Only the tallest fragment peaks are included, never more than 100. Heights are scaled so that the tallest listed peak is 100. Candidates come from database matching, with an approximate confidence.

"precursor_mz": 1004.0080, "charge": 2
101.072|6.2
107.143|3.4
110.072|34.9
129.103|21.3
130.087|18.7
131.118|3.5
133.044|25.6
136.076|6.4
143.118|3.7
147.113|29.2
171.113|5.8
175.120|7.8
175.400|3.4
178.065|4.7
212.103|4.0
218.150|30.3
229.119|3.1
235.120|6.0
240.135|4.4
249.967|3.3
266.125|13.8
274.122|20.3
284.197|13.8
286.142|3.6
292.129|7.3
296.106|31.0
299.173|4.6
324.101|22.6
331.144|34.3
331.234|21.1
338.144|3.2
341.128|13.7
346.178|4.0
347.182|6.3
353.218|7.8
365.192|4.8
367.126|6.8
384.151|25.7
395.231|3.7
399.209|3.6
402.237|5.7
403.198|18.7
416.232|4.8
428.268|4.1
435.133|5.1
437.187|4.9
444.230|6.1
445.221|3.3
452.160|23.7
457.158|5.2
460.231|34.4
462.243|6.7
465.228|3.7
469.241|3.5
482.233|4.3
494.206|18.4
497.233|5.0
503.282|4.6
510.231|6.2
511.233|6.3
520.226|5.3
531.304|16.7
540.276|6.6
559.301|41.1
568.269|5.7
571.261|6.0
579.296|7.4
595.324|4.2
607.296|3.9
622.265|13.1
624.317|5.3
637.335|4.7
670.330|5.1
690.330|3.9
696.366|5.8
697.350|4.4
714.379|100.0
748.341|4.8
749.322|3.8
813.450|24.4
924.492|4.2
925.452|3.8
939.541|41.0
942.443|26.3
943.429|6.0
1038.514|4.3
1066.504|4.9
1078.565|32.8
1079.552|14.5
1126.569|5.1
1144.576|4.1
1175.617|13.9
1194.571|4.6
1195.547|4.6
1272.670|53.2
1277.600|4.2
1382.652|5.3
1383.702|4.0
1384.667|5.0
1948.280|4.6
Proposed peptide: LGIC(cam)YQPPHQVPNGDLAK (99%)
Mods: carbamidomethylation on C4
Molecular formula: C89H139N25O26S
Precursor mass error: -1.5 ppm
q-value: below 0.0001
Protein match: Tubulin alpha-B chain (tba-2, P38669)
Position in protein: 353-370
Peak assignments: 101.07 [imm. Q]; 110.07 [imm. H]; 129.10 [y1-H2O]; 130.09 [y1-NH3]; 133.04 [imm. C(cam)]; 136.08 [imm. Y]; 143.12 [a2]; 147.11 [y1]; 171.11 [b2]; 218.15 [y2]; 284.20 [b3]; 286.14 [internal GDL]; 331.14 [internal GIC(cam)]; 331.23 [y3]; 365.19 [internal HQV]; 384.15 [internal PNGD]; 416.23 [a4]; 437.19 [internal IC(cam)Y]; 444.23 [b4]; 452.16 [internal C(cam)YQ]; 460.23 [internal QPPH]; 462.24 [internal PHQV]; 494.21 [internal GIC(cam)Y]; 497.23 [internal PNGDL]; 503.28 [y5]; 559.30 [internal PPHQV]; 568.27 [internal PNGDLA]; 579.30 [a5]; 607.30 [b5]; 696.37 [y7-H2O]; 697.35 [y7-NH3]; 714.38 [y7]; 813.45 [y8]; 1078.57 [y10]; 1175.62 [y11]; 1194.57 [b10]; 1272.67 [y12]; 1383.70 [y13-NH3]

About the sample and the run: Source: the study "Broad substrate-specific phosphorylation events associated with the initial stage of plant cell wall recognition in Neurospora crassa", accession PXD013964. Taxon: Neurospora crassa. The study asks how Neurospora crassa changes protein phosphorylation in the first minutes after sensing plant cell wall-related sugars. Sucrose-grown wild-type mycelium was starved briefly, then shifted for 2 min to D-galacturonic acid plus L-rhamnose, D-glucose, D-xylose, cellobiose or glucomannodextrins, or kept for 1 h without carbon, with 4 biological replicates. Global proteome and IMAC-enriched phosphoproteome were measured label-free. Conditions of this sample: strain: FGSC 2489; genotype: wild type; medium: Vogel's salts, pre-grown on 2% sucrose; treatment: cellobiose; dose: 0.5%; time: 2 minute. Digest: trypsin. MS/MS acquired on Q Exactive.